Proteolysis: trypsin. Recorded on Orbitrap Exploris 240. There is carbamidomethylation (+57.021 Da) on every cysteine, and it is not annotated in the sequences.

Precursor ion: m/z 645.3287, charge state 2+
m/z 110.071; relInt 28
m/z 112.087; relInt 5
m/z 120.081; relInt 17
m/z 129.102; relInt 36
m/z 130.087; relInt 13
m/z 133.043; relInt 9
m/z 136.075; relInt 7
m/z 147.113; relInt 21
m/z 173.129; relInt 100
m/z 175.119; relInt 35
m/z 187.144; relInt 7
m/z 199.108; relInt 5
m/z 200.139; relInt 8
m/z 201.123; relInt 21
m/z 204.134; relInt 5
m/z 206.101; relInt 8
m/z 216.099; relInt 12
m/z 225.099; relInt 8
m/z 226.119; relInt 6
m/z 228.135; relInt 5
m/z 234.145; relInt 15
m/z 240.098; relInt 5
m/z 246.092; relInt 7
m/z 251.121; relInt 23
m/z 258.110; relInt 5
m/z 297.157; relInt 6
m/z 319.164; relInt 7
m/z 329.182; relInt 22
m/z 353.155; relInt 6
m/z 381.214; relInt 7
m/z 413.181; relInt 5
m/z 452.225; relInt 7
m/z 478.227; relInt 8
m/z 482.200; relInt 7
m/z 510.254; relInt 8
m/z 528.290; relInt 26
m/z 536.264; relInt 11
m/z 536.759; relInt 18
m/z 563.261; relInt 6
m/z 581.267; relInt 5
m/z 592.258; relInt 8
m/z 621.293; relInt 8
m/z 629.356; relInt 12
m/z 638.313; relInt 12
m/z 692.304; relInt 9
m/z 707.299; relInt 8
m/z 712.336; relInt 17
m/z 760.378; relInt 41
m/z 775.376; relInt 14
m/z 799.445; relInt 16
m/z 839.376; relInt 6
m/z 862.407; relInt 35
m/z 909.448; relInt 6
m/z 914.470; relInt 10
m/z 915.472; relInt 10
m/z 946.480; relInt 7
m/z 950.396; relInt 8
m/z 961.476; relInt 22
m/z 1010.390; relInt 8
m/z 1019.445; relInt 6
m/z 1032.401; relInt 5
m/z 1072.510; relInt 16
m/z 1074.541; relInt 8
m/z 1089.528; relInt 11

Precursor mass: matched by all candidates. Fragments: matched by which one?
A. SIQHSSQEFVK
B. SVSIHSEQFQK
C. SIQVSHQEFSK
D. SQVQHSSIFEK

C (SIQVSHQEFSK).

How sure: 99%
Explained peaks:
* 110.07 = imm. H
* 120.08 = imm. F
* 129.10 = y(1)-H2O
* 130.09 = y(1)-NH3
* 147.11 = y(1)
* 173.13 = a(2)
* 200.14 = int(QV-CO)
* 201.12 = b(2)
* 225.10 = int(SH)
* 228.14 = int(QV)
* 234.15 = y(2)
* 240.10 = int(QE-H2O)
* 258.11 = int(QE)
* 329.18 = b(3)
* 353.16 = int(SHQ)
* 381.21 = y(3)
* 452.23 = int(QVSH)
* 482.20 = int(SHQE)
* 510.25 = y(4)
* 536.26 = y(9)-H2O^2+
* 536.76 = y(9)-NH3^2+
* 621.29 = y(5)-NH3
* 638.31 = y(5)
* 775.38 = y(6)
* 862.41 = y(7)
* 909.45 = b(8)
* 961.48 = y(8)
* 1072.51 = y(9)-NH3
* 1089.53 = y(9)